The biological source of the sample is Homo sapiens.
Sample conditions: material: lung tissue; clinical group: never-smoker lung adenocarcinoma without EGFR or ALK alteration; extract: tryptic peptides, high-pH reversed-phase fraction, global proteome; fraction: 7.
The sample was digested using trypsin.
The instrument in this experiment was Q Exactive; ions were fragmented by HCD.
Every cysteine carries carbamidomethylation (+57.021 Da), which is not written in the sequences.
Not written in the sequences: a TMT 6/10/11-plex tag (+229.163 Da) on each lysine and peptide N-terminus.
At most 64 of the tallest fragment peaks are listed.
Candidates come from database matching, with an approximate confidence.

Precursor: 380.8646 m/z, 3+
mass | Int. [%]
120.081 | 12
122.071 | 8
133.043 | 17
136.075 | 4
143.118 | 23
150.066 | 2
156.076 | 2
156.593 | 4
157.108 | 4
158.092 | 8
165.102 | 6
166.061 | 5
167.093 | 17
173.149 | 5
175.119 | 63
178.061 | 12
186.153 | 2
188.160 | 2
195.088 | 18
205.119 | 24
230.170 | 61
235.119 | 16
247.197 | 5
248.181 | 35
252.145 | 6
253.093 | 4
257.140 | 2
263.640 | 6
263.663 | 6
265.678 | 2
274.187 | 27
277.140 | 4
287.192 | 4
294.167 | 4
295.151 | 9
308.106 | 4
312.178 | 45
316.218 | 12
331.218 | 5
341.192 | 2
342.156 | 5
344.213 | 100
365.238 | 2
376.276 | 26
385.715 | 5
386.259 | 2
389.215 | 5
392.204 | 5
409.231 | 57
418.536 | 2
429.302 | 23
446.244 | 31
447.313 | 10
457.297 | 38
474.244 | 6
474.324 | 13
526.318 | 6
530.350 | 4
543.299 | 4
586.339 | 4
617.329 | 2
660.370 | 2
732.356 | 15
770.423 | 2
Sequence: NLCDPHR
Assignment confidence: 99%
Also possible: none
Calculated mass: 1139.5709 Da
Precursor error: +1.0 ppm
Explained intensity: 58%
Backbone bonds with an ion: 6 of 6
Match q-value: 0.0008
From protein: Nitric oxide synthase 3 (NOS3, P29474)
Protein's organism: Homo sapiens
Observed mass: 1139.572 Da
Residues the ladder does not order: none
Annotation: 175.119 is y1, 312.178 is y2, 156.593 is y2(2+), 409.231 is y3, 205.119 is y3(2+), 344.213 is b1, 457.297 is b2, 617.329 is b3, 732.356 is b4, 157.108 is y1-H2O, 158.092 is y1-NH3, 294.167 is y2-H2O, 295.151 is y2-NH3, 392.204 is y3-NH3, 316.218 is a1, 429.302 is a2, 235.119 is internal PH, 133.043 is imm C(cam), 230.170 is whole tag